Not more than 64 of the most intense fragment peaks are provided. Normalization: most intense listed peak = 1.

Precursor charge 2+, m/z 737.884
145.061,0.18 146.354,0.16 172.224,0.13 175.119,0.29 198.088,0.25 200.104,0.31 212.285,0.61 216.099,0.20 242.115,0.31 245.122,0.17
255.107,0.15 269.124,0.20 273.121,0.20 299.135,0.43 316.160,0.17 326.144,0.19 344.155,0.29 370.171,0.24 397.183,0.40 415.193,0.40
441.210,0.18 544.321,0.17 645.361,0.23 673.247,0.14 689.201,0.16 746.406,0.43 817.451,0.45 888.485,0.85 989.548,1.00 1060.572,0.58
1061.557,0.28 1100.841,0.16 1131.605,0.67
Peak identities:
- y1 +R, 175.119
- y6, 544.321
- y7 +T, 645.361
- y8 +T, 746.406
- y9 +A, 817.451
- y10 +A, 888.485
- y11 +T, 989.548
- y12 +A, 1060.572
- y13 +A, 1131.605
- b3 +AGS, 216.099
- b4 +G, 273.121
- b5 +A, 344.155
- b6 +A, 415.193
- b3-18, 198.088
- b4-18, 255.107
- b5-18, 326.144
- b6-18, 397.183
- a4, 245.122
- a5, 316.160
- internal GS, 145.061
- internal GAA, 200.104
Best match: AGSGAAATAATTGAGALR
ID confidence: very high
Could also be: nothing close
PTMs: none | Formula: C59H103N21O23 | Calculated mass: 1473.7536 Da | Bond coverage: 11 of 17 | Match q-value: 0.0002 | From protein: Pyoverdine biosynthesis regulatory protein (H16_B1688, Q0K0K1) | Protein positions: 18-35 | Protein's organism: Cupriavidus necator | Measured neutral mass: 1473.753 Da

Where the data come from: Organism(s): Cupriavidus necator H16. Promoter pull-down assays with crude protein extracts of a Ralstonia eutropha (Cupriavidus necator) H16-derived PHA copolymer-producing strain were used to find putative transcriptional regulators of the phasin gene phaP1 and the depolymerase genes phaZ3 and phaZ5. Extracts came from the growth phase (24 h, basal PHA) and the PHA-accumulation phase (72 h) on canola oil. Recorded for this sample: strain: Re2058/pCB113 (derived from H16); material: promoter pull-down eluate from crude protein extract; medium: mineral salts medium with canola oil and urea; treatment: promoter DNA pull-down. Digestion: trypsin. The experiment used Q Exactive HF as its mass spectrometer. These are deconvoluted peaks, so an ion of higher charge, the precursor included, can appear at its 1+ m/z.